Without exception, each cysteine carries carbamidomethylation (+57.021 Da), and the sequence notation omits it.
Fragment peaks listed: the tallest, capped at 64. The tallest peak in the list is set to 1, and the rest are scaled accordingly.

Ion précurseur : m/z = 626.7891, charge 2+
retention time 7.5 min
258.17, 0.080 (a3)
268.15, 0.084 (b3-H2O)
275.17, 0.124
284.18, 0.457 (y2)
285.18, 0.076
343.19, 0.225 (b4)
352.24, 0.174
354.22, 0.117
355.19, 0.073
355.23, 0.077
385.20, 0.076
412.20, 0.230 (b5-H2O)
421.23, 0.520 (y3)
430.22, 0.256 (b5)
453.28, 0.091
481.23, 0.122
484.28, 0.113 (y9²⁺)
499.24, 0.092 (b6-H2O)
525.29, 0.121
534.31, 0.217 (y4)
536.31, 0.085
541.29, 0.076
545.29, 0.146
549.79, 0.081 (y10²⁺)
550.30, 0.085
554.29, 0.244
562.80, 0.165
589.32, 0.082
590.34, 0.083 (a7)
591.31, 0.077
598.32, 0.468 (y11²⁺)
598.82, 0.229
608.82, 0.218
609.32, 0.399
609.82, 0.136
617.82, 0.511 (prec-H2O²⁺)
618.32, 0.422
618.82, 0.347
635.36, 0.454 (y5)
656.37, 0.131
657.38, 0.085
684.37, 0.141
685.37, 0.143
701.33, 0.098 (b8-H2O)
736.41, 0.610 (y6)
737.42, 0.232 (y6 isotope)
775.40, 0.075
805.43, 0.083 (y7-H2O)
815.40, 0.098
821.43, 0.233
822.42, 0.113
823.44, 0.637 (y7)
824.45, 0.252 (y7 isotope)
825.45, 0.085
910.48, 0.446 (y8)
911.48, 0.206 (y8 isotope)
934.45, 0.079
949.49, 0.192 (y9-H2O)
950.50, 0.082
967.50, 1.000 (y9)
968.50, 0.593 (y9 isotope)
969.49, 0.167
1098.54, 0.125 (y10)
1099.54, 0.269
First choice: GPMGSSTTLHHQ
Confidence in the match: near certain
Runners-up: none
Modified residues: none
Molecular formula: C51H81N17O18S
Share of listed intensity explained: 60%
Cleavages seen: 10 of 11
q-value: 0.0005
Species: Saccharomyces cerevisiae
Peptide ends: one end was not made by the enzyme

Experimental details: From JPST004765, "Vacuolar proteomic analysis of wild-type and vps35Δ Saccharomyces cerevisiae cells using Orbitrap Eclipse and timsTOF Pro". Organism(s): Saccharomyces cerevisiae. Experimental condition: strain: BY4741; material: isolated vacuoles; genotype: vps35 deletion; time: stationary phase. Digestion enzyme: trypsin. MS2 resolution: low (0.5 m/z tolerance).